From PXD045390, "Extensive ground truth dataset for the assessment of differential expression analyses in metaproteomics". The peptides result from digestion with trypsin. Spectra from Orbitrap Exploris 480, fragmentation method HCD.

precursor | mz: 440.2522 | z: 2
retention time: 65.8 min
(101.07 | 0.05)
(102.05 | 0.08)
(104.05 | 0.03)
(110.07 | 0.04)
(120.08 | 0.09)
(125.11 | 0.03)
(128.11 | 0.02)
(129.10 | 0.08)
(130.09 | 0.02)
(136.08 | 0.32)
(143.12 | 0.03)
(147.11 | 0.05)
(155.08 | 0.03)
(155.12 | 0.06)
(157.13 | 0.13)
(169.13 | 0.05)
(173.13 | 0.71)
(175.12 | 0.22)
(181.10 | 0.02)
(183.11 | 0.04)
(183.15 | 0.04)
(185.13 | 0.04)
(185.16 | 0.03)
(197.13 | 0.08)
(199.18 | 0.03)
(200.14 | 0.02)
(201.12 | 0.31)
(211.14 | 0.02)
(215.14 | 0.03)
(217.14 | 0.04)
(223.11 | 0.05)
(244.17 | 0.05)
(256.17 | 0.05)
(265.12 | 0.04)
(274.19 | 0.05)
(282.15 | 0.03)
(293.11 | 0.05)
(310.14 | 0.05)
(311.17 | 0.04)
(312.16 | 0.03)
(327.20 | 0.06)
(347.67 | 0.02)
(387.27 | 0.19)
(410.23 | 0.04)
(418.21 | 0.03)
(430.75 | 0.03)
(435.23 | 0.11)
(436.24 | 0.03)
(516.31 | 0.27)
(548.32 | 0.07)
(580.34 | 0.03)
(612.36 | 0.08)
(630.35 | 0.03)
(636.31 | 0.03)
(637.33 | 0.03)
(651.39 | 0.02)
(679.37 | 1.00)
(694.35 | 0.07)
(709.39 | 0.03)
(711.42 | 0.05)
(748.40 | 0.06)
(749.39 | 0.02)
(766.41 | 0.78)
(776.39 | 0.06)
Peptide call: LSYELVR
Certainty: 99%
PTMs: none; Elemental formula: C40H66N10O12; Precursor mass error: +4.2 ppm; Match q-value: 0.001; Protein match: Cold shock protein (cspA1, Q1MLR5); Position in protein: 48-54
Peaks accounted for:
(101.07 | 0.05) <?>
(102.05 | 0.08) <immonium E>
(104.05 | 0.03) <?>
(110.07 | 0.04) <?>
(120.08 | 0.09) <?>
(125.11 | 0.03) <?>
(128.11 | 0.02) <?>
(129.10 | 0.08) <?>
(130.09 | 0.02) <?>
(136.08 | 0.32) <immonium Y>
(143.12 | 0.03) <?>
(147.11 | 0.05) <?>
(155.08 | 0.03) <?>
(155.12 | 0.06) <?>
(157.13 | 0.13) <?>
(169.13 | 0.05) <?>
(173.13 | 0.71) <a2>
(175.12 | 0.22) <y1>
(181.10 | 0.02) <?>
(183.11 | 0.04) <b2-H2O>
(183.15 | 0.04) <?>
(185.13 | 0.04) <?>
(185.16 | 0.03) <?>
(197.13 | 0.08) <?>
(199.18 | 0.03) <?>
(200.14 | 0.02) <?>
(201.12 | 0.31) <b2>
(211.14 | 0.02) <?>
(215.14 | 0.03) <?>
(217.14 | 0.04) <?>
(223.11 | 0.05) <?>
(244.17 | 0.05) <?>
(256.17 | 0.05) <?>
(265.12 | 0.04) <int. YE-CO>
(274.19 | 0.05) <y2>
(282.15 | 0.03) <?>
(293.11 | 0.05) <int. YE>
(310.14 | 0.05) <?>
(311.17 | 0.04) <?>
(312.16 | 0.03) <?>
(327.20 | 0.06) <?>
(347.67 | 0.02) <?>
(387.27 | 0.19) <y3>
(410.23 | 0.04) <?>
(418.21 | 0.03) <?>
(430.75 | 0.03) <?>
(435.23 | 0.11) <?>
(436.24 | 0.03) <?>
(516.31 | 0.27) <y4>
(548.32 | 0.07) <?>
(580.34 | 0.03) <?>
(612.36 | 0.08) <?>
(630.35 | 0.03) <?>
(636.31 | 0.03) <?>
(637.33 | 0.03) <?>
(651.39 | 0.02) <?>
(679.37 | 1.00) <y5>
(694.35 | 0.07) <?>
(709.39 | 0.03) <?>
(711.42 | 0.05) <?>
(748.40 | 0.06) <y6-H2O>
(749.39 | 0.02) <?>
(766.41 | 0.78) <y6>
(776.39 | 0.06) <?>